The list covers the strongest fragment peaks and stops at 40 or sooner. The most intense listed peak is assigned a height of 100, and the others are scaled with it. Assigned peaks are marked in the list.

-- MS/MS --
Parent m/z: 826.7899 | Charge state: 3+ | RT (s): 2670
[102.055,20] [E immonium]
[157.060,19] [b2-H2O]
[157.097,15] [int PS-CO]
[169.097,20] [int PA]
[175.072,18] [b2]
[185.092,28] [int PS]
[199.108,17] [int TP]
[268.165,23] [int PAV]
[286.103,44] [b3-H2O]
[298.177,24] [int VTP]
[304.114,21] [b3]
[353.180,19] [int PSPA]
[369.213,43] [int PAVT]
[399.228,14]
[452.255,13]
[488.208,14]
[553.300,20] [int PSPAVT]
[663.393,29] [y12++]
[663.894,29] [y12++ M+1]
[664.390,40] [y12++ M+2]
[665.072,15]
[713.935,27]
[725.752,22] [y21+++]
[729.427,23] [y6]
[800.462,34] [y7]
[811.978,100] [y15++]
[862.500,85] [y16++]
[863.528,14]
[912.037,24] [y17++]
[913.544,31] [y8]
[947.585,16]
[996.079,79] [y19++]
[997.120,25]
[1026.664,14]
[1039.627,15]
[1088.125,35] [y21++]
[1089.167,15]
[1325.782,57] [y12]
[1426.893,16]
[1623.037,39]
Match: SSEPSPAVTPVTPTTLIAPRIESK [0.90]
Calculated mass: 2477.3377 Da; Cleavages seen: 10 of 23; Organism: Homo sapiens; Measured neutral mass: 2477.348 Da; Order taken from the database: P4-S5, P6-A7, P10-T12, P13-L16, P19-K24

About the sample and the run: The sample material stems from Homo sapiens. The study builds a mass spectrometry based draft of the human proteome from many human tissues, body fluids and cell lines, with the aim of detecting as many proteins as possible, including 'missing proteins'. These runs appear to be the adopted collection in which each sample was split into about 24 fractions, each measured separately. Fragmentation | HCD.